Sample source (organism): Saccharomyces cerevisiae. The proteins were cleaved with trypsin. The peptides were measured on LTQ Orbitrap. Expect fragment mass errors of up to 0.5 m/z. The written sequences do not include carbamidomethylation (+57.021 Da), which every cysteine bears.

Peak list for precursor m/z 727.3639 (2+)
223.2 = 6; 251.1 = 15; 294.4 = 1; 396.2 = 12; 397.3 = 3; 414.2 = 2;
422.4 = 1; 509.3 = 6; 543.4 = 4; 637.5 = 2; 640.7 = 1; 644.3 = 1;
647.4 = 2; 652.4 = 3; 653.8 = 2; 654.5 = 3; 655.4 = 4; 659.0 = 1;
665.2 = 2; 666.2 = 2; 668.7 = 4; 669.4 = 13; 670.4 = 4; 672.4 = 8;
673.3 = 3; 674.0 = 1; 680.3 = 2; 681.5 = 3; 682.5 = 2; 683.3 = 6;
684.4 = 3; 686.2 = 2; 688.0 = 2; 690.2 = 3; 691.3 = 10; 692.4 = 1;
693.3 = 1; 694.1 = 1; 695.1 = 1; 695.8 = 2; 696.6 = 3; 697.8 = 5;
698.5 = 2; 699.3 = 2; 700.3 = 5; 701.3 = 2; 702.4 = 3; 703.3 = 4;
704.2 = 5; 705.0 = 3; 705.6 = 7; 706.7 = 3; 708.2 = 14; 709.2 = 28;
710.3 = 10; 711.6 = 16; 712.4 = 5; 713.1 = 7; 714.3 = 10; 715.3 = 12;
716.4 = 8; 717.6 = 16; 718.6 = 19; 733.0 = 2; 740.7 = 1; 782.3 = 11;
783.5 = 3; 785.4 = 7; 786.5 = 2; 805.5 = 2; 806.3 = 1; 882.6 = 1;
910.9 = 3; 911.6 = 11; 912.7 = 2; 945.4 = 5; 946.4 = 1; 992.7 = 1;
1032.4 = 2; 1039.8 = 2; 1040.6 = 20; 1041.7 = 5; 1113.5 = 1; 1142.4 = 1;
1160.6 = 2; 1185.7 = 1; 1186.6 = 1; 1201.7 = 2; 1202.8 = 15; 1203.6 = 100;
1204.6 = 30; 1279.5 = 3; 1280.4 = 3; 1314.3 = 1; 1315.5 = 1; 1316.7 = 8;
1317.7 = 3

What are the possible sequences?
HIYEEICSQLR(+6) [high]

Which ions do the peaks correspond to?
1203.6 y9 | 1204.6 y9 isotope | 1040.6 y8 | 718.6 parent-H2O^2+ | 251.1 b2 | 669.4 y5 | 396.2 b3-H2O | 782.3 y6 | 911.6 y7 | 1316.7 y10 | 672.4 b5 | 785.4 b6 | 223.2 a2 | 509.3 y4 | 945.4 b7 | 1041.7 y8 isotope | 543.4 b4 | 670.4 y5 isotope | 1317.7 y10 isotope | 673.3 b5 isotope | 652.4 y5-NH3 | 397.3 b3-H2O isotope | 1160.6 b9 | 912.7 y7 isotope | 786.5 b6 isotope | 414.2 b3 | 946.4 b7 isotope

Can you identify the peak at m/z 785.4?
Identity of m/z 785.4: b6 - the first 6 residues (HIYEEI), charge 1+.

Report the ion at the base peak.
At m/z 1203.6: y9, corresponding to the last 9 residues (YEEICSQLR), charge 1+.